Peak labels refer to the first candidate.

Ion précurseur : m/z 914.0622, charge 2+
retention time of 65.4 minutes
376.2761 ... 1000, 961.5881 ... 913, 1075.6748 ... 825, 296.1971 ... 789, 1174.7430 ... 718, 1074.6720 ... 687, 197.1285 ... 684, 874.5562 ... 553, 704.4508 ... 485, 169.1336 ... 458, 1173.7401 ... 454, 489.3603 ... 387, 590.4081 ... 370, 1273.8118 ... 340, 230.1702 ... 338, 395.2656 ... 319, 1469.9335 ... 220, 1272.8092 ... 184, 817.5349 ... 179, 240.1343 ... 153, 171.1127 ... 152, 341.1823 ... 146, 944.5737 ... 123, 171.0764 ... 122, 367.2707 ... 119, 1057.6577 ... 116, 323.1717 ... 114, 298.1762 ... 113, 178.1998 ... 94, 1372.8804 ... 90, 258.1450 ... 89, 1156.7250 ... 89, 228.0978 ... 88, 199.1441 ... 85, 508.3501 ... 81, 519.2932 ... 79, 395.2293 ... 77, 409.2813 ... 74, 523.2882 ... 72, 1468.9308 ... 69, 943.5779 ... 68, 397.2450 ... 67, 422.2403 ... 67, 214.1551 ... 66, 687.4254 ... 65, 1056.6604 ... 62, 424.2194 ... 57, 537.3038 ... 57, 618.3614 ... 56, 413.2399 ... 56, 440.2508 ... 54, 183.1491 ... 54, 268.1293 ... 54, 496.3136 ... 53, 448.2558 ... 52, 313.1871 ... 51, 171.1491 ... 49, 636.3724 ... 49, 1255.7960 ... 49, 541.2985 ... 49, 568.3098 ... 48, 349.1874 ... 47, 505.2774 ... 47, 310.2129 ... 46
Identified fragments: 376.2761: y1; 489.3603: y2; 590.4081: y3; 704.4508: y4; 817.5349: y5; 874.5562: y6; 961.5881: y7; 1074.6720: y8; 1173.7401: y9; 1272.8092: y10; 1468.9308: y12; 171.1127: b2; 258.1450: b3; 687.4254: y4-NH3; 943.5779: y7-H2O; 1056.6604: y8-H2O; 1156.7250: y9-NH3; 240.1343: b3-H2O; 341.1823: b4-H2O; 537.3038: b6-H2O; 636.3724: b7-H2O; 169.1336: int PV-CO; 171.1491: int VV-CO; 197.1285: int PV; 199.1441: int VV; 296.1971: int PVV; 298.1762: int TPV; 395.2656: int PVVV; 397.2450: int TPVV; 508.3501: int PVVVL; 230.1702: cleaved tag; 1075.6748: y8 13C
Rank 1: IGSTPVVVLSGLNTIK(+229.16) - almost certain, 99%
Modified residues: a TMT 6/10/11-plex tag on K16 | Calculated mass: 1826.1080 Da | Mass error: +1.0 ppm

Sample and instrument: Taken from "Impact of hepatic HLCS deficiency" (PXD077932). Taxonomy: Mus musculus. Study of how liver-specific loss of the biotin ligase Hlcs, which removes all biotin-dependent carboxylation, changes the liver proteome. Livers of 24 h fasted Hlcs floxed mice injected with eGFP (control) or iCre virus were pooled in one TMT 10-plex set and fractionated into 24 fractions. Conditions of this sample: run type: fraction series; material: liver; genotype: Hlcs floxed; time: 24 h fasted; tmt mix: eGFP-injected control and iCre-injected Hlcs liver knockout; fraction: 10. Digestion protease: trypsin. Recorded with HCD fragmentation (instrument: Orbitrap Fusion Lumos).